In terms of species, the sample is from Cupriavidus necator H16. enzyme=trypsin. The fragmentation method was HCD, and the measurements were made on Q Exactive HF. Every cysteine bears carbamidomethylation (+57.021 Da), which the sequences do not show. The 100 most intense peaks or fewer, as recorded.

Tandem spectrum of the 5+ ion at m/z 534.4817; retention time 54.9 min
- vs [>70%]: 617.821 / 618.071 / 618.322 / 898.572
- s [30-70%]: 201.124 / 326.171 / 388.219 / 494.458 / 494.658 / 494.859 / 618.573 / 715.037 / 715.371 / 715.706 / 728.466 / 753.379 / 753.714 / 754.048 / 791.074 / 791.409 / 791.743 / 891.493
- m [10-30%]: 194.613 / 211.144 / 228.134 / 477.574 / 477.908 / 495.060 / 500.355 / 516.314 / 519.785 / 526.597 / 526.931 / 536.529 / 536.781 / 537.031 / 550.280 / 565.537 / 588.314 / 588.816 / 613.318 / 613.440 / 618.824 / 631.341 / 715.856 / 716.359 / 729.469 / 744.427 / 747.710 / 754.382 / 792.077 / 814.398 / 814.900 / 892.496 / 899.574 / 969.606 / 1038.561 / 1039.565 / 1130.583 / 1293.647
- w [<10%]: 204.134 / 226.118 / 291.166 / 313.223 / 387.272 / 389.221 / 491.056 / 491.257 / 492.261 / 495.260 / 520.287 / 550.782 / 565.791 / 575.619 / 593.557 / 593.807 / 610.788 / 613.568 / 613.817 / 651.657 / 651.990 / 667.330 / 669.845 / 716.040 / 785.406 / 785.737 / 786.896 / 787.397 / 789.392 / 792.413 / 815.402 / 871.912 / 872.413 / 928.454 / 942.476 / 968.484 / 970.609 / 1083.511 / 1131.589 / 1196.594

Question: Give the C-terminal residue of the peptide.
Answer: K (lysine).

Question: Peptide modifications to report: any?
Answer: None.

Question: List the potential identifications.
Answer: {"LSPLDIRETASFYHFFLDKPSGK": "99%"}

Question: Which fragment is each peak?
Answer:
y2 204.134
y3 291.166
y4 388.219
y4(2+) 194.613
y5 516.314
y6 631.341
y7 744.427
y8 891.493
y9 1038.561
y9(2+) 519.785
y10(2+) 588.314
y11(2+) 669.845
y13(2+) 786.896
y18(3+) 715.037
y19(3+) 753.379
y20(3+) 791.074
y21(5+) 494.458
b2 201.124
y16-H2O(2+) 928.454
internal-PLD 326.171
y4 13C 389.221
y21(5+) 13C 494.658
y21(5+) 13C2 494.859
y21(5+) 13C3 495.060
y9(2+) 13C 520.287
y10(2+) 13C 588.816
y18(3+) 13C 715.371
y18(3+) 13C2 715.706
y18(3+) 13C3 716.040
y19(3+) 13C 753.714
y19(3+) 13C2 754.048
y19(3+) 13C3 754.382
y13(2+) 13C 787.397
y20(3+) 13C 791.409
y20(3+) 13C2 791.743
y20(3+) 13C3 792.077
y8 13C 892.496
y9 13C 1039.565